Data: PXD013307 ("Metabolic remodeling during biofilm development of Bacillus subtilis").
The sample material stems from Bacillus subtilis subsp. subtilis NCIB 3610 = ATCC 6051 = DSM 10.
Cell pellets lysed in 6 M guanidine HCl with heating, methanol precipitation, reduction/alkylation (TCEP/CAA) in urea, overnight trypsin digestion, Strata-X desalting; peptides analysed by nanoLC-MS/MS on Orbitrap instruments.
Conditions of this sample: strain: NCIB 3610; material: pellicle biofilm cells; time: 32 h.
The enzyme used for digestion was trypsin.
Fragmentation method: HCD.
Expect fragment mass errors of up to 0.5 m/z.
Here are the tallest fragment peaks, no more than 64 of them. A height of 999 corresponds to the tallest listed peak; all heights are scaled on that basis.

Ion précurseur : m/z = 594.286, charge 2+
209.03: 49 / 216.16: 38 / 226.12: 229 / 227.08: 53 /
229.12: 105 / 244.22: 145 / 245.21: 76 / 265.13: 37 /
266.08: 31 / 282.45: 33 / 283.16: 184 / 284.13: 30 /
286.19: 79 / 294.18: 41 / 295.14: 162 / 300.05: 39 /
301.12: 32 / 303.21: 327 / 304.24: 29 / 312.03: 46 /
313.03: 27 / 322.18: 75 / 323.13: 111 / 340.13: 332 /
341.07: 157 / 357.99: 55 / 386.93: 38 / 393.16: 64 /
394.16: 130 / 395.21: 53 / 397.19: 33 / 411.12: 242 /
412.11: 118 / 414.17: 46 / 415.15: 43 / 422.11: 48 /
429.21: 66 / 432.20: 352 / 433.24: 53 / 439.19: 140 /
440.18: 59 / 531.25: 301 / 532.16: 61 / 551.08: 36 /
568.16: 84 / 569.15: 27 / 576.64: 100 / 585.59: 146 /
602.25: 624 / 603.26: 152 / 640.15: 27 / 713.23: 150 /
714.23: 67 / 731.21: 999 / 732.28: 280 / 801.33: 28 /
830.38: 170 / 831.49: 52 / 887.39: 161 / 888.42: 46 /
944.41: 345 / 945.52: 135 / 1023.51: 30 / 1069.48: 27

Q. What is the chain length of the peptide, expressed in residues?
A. 11 residues in total.

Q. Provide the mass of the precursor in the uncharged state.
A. 1186.557 Da = 2 × (m/z − 1.00728).

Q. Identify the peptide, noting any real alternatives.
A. ENGGVEAVEQR (near certain, 99%)

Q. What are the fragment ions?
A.
216.16 → a(2)
226.12 → b(2)-H2O
244.22 → b(2)
283.16 → b(3)-H2O
286.19 → y(2)-NH3
303.21 → y(2)
340.13 → b(4)-H2O
357.99 → b(4)
414.17 → y(3)-H2O
432.20 → y(3)
433.24 → y(3) M+1
439.19 → b(5)-H2O
531.25 → y(4)
532.16 → y(4) M+1
568.16 → b(6)-H2O
602.25 → y(5)
603.26 → y(5) M+1
640.15 → b(7)-NH3
713.23 → y(6)-H2O
731.21 → y(6)
732.28 → y(6) M+1
830.38 → y(7)
831.49 → y(7) M+1
887.39 → y(8)
888.42 → y(8) M+1
944.41 → y(9)
945.52 → y(9) M+1

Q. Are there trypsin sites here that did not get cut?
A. No missed cleavages.